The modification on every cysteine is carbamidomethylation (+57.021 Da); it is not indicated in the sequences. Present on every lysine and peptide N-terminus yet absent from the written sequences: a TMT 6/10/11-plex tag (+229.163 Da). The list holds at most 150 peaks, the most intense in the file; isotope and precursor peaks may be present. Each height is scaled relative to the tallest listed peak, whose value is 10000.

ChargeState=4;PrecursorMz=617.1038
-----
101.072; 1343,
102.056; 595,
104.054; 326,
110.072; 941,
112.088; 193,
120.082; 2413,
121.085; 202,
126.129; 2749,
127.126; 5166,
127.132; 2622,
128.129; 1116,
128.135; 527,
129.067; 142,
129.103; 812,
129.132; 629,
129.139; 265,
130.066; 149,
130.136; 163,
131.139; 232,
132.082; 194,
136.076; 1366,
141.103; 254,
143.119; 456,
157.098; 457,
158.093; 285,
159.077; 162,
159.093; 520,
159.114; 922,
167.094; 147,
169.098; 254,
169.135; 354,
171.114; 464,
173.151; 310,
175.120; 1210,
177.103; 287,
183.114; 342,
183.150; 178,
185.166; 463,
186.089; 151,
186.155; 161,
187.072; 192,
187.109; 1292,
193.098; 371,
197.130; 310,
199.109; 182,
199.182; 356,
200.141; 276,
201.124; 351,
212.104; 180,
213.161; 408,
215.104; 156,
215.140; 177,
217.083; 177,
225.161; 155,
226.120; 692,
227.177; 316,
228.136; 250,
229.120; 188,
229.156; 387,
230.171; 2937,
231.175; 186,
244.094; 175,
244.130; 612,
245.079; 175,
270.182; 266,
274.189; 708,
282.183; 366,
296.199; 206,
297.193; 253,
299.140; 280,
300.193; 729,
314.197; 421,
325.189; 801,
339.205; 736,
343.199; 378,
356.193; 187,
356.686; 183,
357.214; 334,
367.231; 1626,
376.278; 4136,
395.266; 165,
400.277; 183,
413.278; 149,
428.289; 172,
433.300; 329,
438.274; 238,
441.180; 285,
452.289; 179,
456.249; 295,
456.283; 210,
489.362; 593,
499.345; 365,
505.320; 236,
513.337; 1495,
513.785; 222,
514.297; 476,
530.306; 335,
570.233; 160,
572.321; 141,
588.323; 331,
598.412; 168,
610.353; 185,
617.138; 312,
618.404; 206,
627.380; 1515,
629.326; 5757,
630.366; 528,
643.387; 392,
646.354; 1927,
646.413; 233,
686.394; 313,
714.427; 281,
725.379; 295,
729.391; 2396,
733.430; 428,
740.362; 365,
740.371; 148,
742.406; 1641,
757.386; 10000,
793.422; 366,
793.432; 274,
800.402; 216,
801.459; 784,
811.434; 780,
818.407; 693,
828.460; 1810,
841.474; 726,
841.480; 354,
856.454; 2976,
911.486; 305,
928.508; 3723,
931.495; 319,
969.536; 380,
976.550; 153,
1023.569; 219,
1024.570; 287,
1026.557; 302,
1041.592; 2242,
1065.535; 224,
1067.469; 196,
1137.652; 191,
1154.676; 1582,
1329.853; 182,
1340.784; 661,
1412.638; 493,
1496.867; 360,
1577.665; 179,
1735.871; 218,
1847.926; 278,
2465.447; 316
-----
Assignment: HFDQVIGVSVLLSVDNHK
Est. probability: 0.99
Mods: only the fixed ones
Chemical formula: C106[13C]8H183N27[15N]2O31
Theoretical neutral mass: 2464.3844 Da
Error: +0.7 ppm
Intensity explained: 74%
Backbone bonds with an ion: 16 of 17
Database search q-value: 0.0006
Source protein: Ribosome hibernation promoting factor (hpf, P28613)
Organism: Cupriavidus necator
Order not shown by the fragments: S9-V10
Ion assignments: 101.07 (Imm-Q); 110.07 (Imm-H); 120.08 (Imm-F); 121.09 (Imm-F iso1); 126.13 (reporter ion); 127.13 (reporter ion); 127.13 (reporter ion); 128.13 (reporter ion); 128.14 (reporter ion); 129.10 (internal-GV-CO); 129.13 (reporter ion); 129.14 (reporter ion); 130.14 (reporter ion); 131.14 (reporter ion); 143.12 (internal-IG-CO); 157.10 (internal-GV); 159.11 (internal-VS-CO); 169.10 (internal-VS-H2O); 171.11 (internal-IG); 183.11 (internal-LS-H2O); 185.17 (internal-VI-CO); 187.11 (internal-VS); 199.18 (internal-LL-CO); 200.14 (internal-QV-CO); 201.12 (internal-LS); 213.16 (internal-VI); 215.10 (internal-VD); 226.12 (internal-GVS-H2O); 227.18 (internal-LL); 228.14 (internal-QV); 230.17 (tag ion); 231.18 (tag ion iso1); 244.09 (internal-DQ); 244.13 (internal-GVS); 270.18 (internal-VIG); 282.18 (internal-SVL-H2O); 300.19 (internal-SVL); 314.20 (y3²⁺); 343.20 (internal-GVSV); 357.21 (internal-IGVS); 367.23 (b1); 376.28 (y1); 413.28 (internal-SVLL); 456.25 (y6-NH3²⁺); 513.34 (y2); 513.79 (b7²⁺); 514.30 (b2); 610.35 (y3-NH3); 627.38 (y3); 629.33 (b3); 725.38 (y4-NH3); 729.39 (a4); 740.36 (b4-NH3); 742.41 (y4); 757.39 (b4); 828.46 (a5); 841.47 (y5); 856.45 (b5); 911.49 (y6-NH3); 928.51 (y6); 969.54 (b6); 976.55 (y16²⁺); 1024.57 (y7-NH3); 1026.56 (b7); 1041.59 (y7); 1137.65 (y8-NH3); 1154.68 (y8); 1340.78 (y10); 1496.87 (y12)

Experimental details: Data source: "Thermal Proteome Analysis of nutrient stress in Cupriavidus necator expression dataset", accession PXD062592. The biological source of the sample is Cupriavidus necator H16. Sample details: strain: H16; material: cells. Cleavage enzyme: trypsin. The spectra were recorded on Q Exactive. Charge deconvolution was applied to those fragments whose charge was readable.